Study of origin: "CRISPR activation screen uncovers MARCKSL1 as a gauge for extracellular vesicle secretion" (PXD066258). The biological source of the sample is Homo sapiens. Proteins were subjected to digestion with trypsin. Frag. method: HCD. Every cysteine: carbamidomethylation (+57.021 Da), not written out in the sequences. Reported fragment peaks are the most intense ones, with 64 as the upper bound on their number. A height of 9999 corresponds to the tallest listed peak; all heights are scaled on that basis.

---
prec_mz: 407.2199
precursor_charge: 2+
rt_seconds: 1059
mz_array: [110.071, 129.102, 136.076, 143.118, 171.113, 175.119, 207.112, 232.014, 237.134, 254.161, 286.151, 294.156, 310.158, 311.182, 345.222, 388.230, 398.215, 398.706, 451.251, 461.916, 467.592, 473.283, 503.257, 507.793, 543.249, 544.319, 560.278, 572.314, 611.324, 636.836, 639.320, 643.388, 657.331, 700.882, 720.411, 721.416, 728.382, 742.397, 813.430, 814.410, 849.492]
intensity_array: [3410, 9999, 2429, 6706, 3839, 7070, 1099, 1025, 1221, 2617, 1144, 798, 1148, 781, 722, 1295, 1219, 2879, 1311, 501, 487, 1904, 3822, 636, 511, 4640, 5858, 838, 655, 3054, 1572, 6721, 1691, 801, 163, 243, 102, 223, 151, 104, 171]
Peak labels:
175.119 y1
237.134 b2-NH3
254.161 b2
294.156 b3-NH3
311.182 b3
398.215 b4
398.706 precursor-NH3++
503.257 y5
543.249 y6-NH3
560.278 y6
611.324 a7
639.320 b7
657.331 y7
813.430 precursor
Peptide matches:
* RPGSPGSR, 99%
Theoretical neutral mass: 812.4253 Da
Matched intensity: 36%
Bond coverage: 5 of 7
Measured neutral mass: 812.425 Da
Order not fixed by the main ion series: P5-S7